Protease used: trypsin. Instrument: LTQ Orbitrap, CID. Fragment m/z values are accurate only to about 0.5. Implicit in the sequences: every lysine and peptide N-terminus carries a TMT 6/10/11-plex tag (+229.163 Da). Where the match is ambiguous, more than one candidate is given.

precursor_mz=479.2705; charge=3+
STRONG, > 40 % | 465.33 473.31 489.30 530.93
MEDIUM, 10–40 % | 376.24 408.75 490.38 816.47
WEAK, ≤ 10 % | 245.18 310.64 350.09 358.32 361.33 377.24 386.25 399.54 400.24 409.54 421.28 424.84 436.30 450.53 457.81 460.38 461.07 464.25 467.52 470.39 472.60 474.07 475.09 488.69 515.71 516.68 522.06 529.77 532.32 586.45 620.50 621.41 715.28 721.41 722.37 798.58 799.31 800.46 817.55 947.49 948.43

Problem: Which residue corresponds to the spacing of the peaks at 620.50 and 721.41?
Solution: With a residue mass of 101.05, threonine (T) matches the gap of 100.91.

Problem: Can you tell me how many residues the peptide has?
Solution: A total of 8 residues.

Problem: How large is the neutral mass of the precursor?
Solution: Subtract 1.00728 from the m/z and multiply the result by 3: 1434.790 Da.

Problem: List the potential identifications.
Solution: NNQETMIK
Confidence: 99%

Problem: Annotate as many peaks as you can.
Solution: 245.18 y2++; 310.64 y3++; 361.33 y4++; 376.24 y1+; 377.24 y1+ iso1; 408.75 b5++; 465.33 b6-H2O++; 473.31 parent-H2O+++; 489.30 y2+; 490.38 y2+ iso1; 530.93 b7++; 620.50 y3+; 621.41 y3+ iso1; 715.28 b4+; 721.41 y4+; 722.37 y4+ iso1; 799.31 b5-NH3+; 800.46 b5-NH3+ iso1; 816.47 b5+; 817.55 b5+ iso1; 947.49 b6+; 948.43 b6+ iso1

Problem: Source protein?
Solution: Telomere-associated protein RIF1 (RIF1, Q5UIP0), residues 1251 to 1258.

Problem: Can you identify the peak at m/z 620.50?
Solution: What appears at m/z 620.50 is y3+, namely the last 3 residues (MIK), charge 1+.

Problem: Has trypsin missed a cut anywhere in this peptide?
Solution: No, none.

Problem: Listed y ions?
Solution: y1, y2, y3 and y4.